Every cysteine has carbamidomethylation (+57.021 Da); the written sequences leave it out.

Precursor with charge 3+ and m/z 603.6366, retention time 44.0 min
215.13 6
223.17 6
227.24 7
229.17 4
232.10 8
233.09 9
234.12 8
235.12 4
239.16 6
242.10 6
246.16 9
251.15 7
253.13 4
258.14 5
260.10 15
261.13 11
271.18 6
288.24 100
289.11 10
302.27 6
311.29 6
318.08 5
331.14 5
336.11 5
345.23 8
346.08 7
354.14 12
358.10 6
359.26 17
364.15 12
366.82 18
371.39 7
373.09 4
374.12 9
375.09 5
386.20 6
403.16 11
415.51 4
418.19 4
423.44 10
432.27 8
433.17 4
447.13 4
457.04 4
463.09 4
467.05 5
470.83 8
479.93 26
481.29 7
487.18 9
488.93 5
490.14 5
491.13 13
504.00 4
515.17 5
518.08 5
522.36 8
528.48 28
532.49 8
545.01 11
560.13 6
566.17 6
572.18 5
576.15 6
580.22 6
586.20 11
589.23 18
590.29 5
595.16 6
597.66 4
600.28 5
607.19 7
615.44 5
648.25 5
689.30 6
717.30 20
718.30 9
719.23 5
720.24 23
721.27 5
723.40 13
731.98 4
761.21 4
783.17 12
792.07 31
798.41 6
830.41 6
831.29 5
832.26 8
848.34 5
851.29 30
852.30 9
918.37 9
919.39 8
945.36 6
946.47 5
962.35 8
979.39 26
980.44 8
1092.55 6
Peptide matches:
* LLHTDHIQMMWDLR, 99%
Modifications: none; Formula: C80H125N23O21S2; Calculated monoisotopic mass: 1807.8862 Da; Precursor error: +1.0 ppm; Matched intensity: 46%; Backbone bonds with an ion: 12 of 13; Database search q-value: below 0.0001; Protein's organism: Bacillus subtilis; Precursor neutral mass: 1807.888 Da
Fragment assignments:
288.24	y2
403.16	y3
589.23	y4
720.24	y5
851.29	y6
979.39	y7
1092.55	y8
723.40	y11(2+)
792.07	y12(2+)
528.48	y12(3+)
848.34	y13(2+)
364.15	b3
233.09	b4(2+)
580.22	b5
717.30	b6
359.26	b6(2+)
830.41	b7
479.93	b8(2+)
572.18	y4-NH3
590.29	y4 iso1
718.30	b6 iso1
721.27	y5 iso1
852.30	y6 iso1
980.44	y7 iso1

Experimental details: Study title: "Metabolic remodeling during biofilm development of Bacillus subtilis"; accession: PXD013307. Taxon: Bacillus subtilis subsp. subtilis NCIB 3610 = ATCC 6051 = DSM 10. Proteins were subjected to digestion with trypsin. Dissociation method: HCD. The fragment scans are low resolution (about ±0.5 m/z).